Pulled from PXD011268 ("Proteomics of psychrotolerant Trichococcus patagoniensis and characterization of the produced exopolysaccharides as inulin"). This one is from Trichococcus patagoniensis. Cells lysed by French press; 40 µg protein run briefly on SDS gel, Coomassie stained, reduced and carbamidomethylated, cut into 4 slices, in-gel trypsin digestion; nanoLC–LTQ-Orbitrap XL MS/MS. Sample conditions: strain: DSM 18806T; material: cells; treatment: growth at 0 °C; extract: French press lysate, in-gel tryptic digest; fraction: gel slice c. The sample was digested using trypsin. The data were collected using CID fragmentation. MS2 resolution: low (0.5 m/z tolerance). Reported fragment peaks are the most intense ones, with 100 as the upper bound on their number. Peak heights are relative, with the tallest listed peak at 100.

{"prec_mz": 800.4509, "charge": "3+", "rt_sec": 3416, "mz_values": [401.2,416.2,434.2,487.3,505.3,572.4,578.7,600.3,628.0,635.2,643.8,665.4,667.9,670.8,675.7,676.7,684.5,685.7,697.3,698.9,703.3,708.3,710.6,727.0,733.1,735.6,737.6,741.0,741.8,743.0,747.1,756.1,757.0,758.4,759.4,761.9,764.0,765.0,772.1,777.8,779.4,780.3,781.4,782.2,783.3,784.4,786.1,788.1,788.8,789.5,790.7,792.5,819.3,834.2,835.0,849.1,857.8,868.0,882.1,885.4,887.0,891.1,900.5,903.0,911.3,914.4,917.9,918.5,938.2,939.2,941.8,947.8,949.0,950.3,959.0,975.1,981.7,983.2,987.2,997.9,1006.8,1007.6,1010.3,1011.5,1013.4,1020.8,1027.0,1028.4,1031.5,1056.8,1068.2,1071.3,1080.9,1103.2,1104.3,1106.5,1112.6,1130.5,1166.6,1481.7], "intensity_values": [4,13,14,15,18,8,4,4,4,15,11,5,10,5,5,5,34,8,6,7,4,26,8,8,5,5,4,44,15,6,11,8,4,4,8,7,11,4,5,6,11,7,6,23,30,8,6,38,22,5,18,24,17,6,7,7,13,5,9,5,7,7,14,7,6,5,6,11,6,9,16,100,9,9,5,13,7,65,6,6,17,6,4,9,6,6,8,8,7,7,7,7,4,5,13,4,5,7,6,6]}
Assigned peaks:
y4-H2O: 416.2
y4: 434.2
y5-H2O: 487.3
y5: 505.3
b6 or y16 3+: 572.4
y6-H2O: 600.3
y12 2+: 643.8
b13 2+: 684.5
y13 2+: 708.3
b14 2+: 741.0
y14-H2O 2+: 764.0
b15-H2O 2+: 782.2
y15-H2O 2+: 792.5
y8: 819.3
y9-H2O: 900.5
y9: 918.5
b18-H2O 2+: 939.2
b18 2+: 947.8
y18 2+: 950.3
b19 2+: 983.2
y10: 1031.5
y20 2+: 1056.8
b22-H2O 2+ or y21-H2O 2+: 1104.3
y11: 1130.5
Top candidate: SSLVNAILGEERVIVSNIAGTTR 99%
Mods: none | Calculated monoisotopic mass: 2398.3180 Da | Precursor mass error: +5.4 ppm | Cleavages seen: 10 of 22 | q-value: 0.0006 | Species: Trichococcus patagoniensis